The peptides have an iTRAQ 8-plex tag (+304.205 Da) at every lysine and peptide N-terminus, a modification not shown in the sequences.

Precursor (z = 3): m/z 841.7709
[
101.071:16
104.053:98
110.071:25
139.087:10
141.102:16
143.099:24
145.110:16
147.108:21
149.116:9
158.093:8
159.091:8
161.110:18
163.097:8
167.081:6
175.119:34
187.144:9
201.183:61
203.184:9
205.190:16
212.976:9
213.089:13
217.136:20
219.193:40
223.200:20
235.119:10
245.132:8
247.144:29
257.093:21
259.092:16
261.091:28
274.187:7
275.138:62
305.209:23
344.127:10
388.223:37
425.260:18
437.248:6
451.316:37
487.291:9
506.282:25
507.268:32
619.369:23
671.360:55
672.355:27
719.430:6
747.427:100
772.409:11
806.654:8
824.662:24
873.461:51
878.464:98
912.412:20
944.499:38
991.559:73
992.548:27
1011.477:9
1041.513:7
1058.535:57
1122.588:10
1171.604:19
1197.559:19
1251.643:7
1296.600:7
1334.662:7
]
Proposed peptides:
1) NSLQMLMETLNATTPHYVR [0.99]
Modifications: only the fixed ones; Matched intensity: 55%
Peaks accounted for:
imm. Q	101.071
imm. M	104.053
imm. H	110.071
y1-NH3	158.093
y1	175.119
ML-CO internal	217.136
PH internal	235.119
ML internal	245.132
ME internal	261.091
y2	274.187
cleaved tag	305.209
y3	437.248
b2	506.282
b3	619.369
y5	671.360
a4	719.430
b4	747.427
y6	772.409
y7	873.461
b5	878.464
y8	944.499
b6	991.559
y9-NH3	1041.513
y9	1058.535
b7	1122.588
y10	1171.604
b8	1251.643
b9-H2O	1334.662

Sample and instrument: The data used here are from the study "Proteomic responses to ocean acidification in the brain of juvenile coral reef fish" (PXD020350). The sample is from Acanthochromis polyacanthus. Recorded for this sample: material: whole brain; time: juvenile, 5 weeks old; extract: protein, tryptic peptides, SCX fractionated; mixed channels: control and elevated CO2 (short-term, long-term, inter-generational) for sensitive and tolerant parental phenotypes. Proteolytic enzyme: trypsin. The peptides were measured on Q Exactive HF.